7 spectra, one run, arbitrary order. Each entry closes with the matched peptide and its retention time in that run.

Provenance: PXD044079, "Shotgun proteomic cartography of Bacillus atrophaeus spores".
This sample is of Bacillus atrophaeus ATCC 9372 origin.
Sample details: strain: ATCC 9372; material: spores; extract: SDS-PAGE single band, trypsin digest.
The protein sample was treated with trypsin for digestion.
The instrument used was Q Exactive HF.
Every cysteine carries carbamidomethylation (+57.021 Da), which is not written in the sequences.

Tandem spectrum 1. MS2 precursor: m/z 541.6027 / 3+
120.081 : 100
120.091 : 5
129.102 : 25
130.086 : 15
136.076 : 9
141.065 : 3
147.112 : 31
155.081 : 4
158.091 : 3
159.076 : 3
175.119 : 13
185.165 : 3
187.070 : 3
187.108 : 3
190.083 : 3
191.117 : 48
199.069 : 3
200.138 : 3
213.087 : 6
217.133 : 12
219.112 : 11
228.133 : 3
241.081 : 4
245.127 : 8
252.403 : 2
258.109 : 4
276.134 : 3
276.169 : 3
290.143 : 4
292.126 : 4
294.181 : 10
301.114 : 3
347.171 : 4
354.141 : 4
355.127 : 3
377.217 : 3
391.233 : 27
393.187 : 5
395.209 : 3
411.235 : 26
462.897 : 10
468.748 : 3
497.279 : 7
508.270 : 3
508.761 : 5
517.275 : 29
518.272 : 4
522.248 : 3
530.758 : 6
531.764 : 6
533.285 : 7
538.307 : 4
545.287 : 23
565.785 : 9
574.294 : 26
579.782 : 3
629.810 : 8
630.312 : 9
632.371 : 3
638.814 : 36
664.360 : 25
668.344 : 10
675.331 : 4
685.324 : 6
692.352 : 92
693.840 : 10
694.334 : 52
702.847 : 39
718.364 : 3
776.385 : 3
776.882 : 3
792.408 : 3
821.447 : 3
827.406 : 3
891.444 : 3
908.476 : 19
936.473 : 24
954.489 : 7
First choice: AFQENPDETIFRR (confidence 99%)
Fragment assignments:
- immonium F, 120.08
- y1-NH3, 158.09
- y1, 175.12
- a2, 191.12
- int PD, 213.09
- b2, 219.11
- int QE, 258.11
- int FQ, 276.13
- b3, 347.17
- y6(2+), 411.24
- y7(2+), 468.75
- y8-H2O(2+), 508.27
- y8-NH3(2+), 508.76
- y8(2+), 517.28
- y9-NH3(2+), 565.79
- y9(2+), 574.29
- y10-H2O(2+), 629.81
- y10-NH3(2+), 630.31
- y10(2+), 638.81
- y11-H2O(2+), 693.84
- y11-NH3(2+), 694.33
- y11(2+), 702.85
- y12(2+), 776.39
- y12(2+) iso1, 776.88
- y6, 821.45
- y7, 936.47
Retention time: 66.4 min

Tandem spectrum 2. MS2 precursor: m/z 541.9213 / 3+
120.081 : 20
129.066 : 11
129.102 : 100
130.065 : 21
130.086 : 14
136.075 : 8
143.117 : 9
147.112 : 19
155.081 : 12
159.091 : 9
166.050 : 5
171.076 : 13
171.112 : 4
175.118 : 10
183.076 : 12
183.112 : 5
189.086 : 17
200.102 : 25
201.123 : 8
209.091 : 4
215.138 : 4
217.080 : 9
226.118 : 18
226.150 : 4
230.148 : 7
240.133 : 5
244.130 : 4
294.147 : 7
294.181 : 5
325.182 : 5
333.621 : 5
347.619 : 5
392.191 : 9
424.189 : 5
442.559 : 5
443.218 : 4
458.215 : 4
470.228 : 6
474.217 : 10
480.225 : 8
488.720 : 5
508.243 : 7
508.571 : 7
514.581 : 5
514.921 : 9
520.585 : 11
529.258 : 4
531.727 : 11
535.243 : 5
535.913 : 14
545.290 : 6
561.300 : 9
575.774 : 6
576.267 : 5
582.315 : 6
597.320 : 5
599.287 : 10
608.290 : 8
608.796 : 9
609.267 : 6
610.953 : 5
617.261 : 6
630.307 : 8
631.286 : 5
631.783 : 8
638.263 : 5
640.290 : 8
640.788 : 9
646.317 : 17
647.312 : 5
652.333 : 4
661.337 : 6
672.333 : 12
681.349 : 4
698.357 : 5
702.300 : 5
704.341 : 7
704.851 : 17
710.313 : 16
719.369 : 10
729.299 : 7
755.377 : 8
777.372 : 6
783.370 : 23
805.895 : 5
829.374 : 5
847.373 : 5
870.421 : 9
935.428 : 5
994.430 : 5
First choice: TDKEGVFHTEWM(+15.99)K (confidence 99%)
Fragment assignments:
- immonium F, 120.08
- y1-H2O, 129.10
- y1-NH3, 130.09
- y1, 147.11
- immonium W, 159.09
- a2, 189.09
- b2, 217.08
- y2-CH4SO, 230.15
- y2, 294.15
- y6-CH4SO(2+), 392.19
- y6(2+), 424.19
- b4, 474.22
- y3, 480.23
- y7-H2O(2+), 488.72
- b9(2+), 508.24
- p-CH4SO(3+), 520.59
- p-H2O(3+), 535.91
- y9(2+), 575.77
- y10-CH4SO(2+), 608.29
- y10-CH4SO(2+) iso1, 608.80
- y4, 609.27
- b6, 630.31
- y10-H2O(2+), 631.29
- y10-NH3(2+), 631.78
- y10(2+), 640.29
- y10(2+) iso1, 640.79
- y5-CH4SO, 646.32
- y11-CH4SO(2+), 672.33
- y11(2+), 704.34
- y5, 710.31
- b7, 777.37
- y6-CH4SO, 783.37
- y6, 847.37
Retention time: 48.0 min

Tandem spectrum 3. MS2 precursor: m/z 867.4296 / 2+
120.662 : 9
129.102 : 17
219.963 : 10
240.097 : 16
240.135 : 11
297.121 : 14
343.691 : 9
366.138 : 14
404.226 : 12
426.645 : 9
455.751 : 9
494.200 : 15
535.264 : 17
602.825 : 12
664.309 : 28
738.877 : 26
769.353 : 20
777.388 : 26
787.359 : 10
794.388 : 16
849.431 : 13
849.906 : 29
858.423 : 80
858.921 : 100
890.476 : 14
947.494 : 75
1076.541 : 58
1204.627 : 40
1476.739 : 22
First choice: EQGSQKEGLLEMQTR (confidence 99%)
Fragment assignments:
- b2-H2O, 240.10
- b3-H2O, 297.12
- y3, 404.23
- y4, 535.26
- y10(2+), 602.83
- y5, 664.31
- y13(2+), 738.88
- b7-H2O, 769.35
- y6, 777.39
- b7, 787.36
- y14-NH3(2+), 794.39
- p-H2O(2+), 858.42
- p-NH3(2+), 858.92
- y7, 890.48
- y8, 947.49
- y9, 1076.54
- y10, 1204.63
- y13, 1476.74
Retention time: 49.5 min

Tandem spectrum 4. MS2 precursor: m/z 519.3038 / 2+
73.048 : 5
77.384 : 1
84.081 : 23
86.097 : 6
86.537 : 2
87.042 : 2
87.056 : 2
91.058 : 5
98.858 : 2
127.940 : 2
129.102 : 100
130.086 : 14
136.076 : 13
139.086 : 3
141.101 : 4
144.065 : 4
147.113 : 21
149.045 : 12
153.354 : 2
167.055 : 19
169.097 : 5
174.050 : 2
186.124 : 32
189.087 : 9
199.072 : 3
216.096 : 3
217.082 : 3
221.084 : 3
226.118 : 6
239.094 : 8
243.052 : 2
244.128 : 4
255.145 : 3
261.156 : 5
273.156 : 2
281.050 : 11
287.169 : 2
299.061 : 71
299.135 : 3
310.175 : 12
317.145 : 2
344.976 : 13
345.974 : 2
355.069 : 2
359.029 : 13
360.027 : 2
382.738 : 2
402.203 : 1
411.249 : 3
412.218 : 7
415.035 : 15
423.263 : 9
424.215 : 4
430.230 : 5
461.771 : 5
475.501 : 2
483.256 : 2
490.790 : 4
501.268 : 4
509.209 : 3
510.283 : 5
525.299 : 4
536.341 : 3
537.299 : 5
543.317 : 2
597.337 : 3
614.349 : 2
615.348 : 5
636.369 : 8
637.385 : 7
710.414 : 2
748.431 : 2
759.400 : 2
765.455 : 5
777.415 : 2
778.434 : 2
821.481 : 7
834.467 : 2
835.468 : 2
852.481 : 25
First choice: GKSQTILYK (confidence 99%)
Fragment assignments:
- immonium K-NH3, 84.08
- immonium L/I, 86.10
- y1-H2O, 129.10
- y1-NH3, 130.09
- immonium Y, 136.08
- y1, 147.11
- b2-NH3, 169.10
- b2, 186.12
- b3-H2O, 255.15
- b3, 273.16
- int SQT-H2O, 299.14
- y2, 310.18
- int SQT, 317.15
- y3, 423.26
- int SQTI, 430.23
- y8(2+), 490.79
- y4, 536.34
- b6-H2O, 597.34
- b6, 615.35
- y5, 637.39
- b7-H2O, 710.41
- y6-NH3, 748.43
- y6, 765.46
- y7-H2O, 834.47
- y7-NH3, 835.47
- y7, 852.48
Retention time: 23.6 min

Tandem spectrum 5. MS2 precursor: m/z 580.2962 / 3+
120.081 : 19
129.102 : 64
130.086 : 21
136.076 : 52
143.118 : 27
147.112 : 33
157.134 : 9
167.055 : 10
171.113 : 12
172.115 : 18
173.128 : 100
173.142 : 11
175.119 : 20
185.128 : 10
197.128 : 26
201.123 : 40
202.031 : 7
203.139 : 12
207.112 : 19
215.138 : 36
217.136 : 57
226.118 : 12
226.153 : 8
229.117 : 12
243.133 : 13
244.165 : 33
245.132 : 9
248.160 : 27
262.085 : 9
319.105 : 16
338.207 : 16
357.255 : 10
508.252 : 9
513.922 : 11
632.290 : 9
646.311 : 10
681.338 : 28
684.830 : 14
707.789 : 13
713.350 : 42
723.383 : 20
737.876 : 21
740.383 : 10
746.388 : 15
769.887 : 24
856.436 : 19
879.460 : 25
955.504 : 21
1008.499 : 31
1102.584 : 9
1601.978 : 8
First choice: SLLGNM(+15.99)VEGVSKGFER (confidence 99%)
Fragment assignments:
- immonium F, 120.08
- a2, 173.13
- y1, 175.12
- b2, 201.12
- y3(2+), 226.12
- int GNM(+15.99), 319.11
- y4, 508.25
- y13-CH4SO(2+), 681.34
- y12(2+), 684.83
- y13(2+), 713.35
- y6, 723.38
- y14(2+), 769.89
- y8, 879.46
- y9, 1008.50
Retention time: 75.7 min

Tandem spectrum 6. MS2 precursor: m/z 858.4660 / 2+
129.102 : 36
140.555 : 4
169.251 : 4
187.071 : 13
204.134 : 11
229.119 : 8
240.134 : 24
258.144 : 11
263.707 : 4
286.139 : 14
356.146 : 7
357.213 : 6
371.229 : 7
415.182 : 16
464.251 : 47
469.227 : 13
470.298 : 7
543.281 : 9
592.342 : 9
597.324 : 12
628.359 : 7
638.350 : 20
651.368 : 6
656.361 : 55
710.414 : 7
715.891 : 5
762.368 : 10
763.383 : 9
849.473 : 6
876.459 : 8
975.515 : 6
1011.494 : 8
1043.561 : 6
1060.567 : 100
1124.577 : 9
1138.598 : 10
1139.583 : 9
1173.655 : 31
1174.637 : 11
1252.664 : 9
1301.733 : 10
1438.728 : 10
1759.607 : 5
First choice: GEVEKLPEEIKPYGK (confidence 99%)
Fragment assignments:
- y1-H2O, 129.10
- b2, 187.07
- y2, 204.13
- int EV, 229.12
- a3, 258.14
- b3, 286.14
- int PEE, 356.15
- int VEK, 357.21
- int EKL, 371.23
- b4, 415.18
- y4, 464.25
- int LPEE, 469.23
- int VEKL, 470.30
- b5, 543.28
- y5, 592.34
- int PEEIK, 597.32
- b6-H2O, 638.35
- y11(2+), 651.37
- b6, 656.36
- y12(2+), 715.89
- p-H2O(2+), 849.47
- b9, 1011.49
- y9, 1060.57
- b10, 1124.58
- y10, 1173.66
- b11, 1252.66
- y11, 1301.73
Retention time: 56.0 min

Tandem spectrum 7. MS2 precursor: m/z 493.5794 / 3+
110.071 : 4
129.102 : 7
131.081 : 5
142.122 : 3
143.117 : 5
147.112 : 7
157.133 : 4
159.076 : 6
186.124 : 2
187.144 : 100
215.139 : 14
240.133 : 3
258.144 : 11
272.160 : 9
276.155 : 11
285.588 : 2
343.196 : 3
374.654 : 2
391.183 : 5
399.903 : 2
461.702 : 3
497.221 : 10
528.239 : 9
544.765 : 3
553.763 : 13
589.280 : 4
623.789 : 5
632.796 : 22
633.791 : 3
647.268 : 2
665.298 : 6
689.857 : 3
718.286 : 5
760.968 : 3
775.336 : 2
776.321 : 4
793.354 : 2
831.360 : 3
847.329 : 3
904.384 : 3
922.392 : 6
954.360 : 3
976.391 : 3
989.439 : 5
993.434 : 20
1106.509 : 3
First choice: TLSAIAEQHHDEK (confidence 99%)
Fragment assignments:
- immonium H, 110.07
- y1-H2O, 129.10
- int SA-CO, 131.08
- y1, 147.11
- int SA, 159.08
- a2, 187.14
- b2, 215.14
- y2-H2O, 258.14
- int LSA, 272.16
- y2, 276.16
- int SAIA, 343.20
- y3, 391.18
- y7(2+), 461.70
- y8(2+), 497.22
- y4, 528.24
- y9(2+), 553.76
- y10(2+), 589.28
- y11-H2O(2+), 623.79
- y11(2+), 632.80
- y5, 665.30
- y6, 793.35
- y7-H2O, 904.38
- y7, 922.39
- y8, 993.43
- y9, 1106.51
Retention time: 23.8 min